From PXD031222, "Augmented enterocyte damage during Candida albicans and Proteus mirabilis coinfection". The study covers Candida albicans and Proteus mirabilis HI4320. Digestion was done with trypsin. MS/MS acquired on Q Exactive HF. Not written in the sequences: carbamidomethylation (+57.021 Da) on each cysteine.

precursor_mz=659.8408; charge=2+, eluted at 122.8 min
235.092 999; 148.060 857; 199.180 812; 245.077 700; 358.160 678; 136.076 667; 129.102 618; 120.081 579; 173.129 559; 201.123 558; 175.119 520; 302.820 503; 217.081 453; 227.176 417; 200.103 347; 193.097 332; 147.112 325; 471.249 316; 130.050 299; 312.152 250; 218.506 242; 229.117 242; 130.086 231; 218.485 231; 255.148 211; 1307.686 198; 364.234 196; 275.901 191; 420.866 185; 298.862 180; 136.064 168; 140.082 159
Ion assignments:
  235.092 y2
  148.060 y1
  245.077 b2
  358.160 b3
  217.081 a2
  471.249 b4
  130.050 y1-H2O
Top candidate: EDIIINSVTVSE - 90%
Formula: C56H95N13O23 | Calculated monoisotopic mass: 1317.6664 Da | Intensity explained: 33% | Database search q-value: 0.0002